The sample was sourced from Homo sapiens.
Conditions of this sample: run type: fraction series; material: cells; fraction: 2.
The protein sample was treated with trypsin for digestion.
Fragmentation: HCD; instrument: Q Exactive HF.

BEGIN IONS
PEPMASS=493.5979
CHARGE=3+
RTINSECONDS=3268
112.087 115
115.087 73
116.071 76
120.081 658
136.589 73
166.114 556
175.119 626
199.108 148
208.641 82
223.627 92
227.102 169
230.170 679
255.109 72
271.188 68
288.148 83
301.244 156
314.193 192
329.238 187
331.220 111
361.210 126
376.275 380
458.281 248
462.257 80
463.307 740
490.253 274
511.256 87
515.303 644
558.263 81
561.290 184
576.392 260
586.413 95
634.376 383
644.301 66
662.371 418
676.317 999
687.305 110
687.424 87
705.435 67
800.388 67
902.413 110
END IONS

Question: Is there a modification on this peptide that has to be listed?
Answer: Yes, the peptide bears a TMT 6/10/11-plex tag on the N-terminus.

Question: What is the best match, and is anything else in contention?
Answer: [TMT6plex]-VEGFLEEDRR (firm, 99%)

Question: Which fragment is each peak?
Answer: 175.12: y1; 331.22: y2; 166.11: y2^2; 223.63: y3^2; 288.15: y4^2; 511.26: y8^2; 329.24: b1; 458.28: b2; 515.30: b3; 662.37: b4; 314.19: y2-NH3; 558.26: y4-NH3; 687.31: y5-NH3; 800.39: y6-NH3; 301.24: a1; 634.38: a4; 112.09: R-NH3 immonium; 120.08: F immonium; 230.17: whole tag

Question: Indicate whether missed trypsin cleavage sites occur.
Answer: Count: 1. Location: after R9.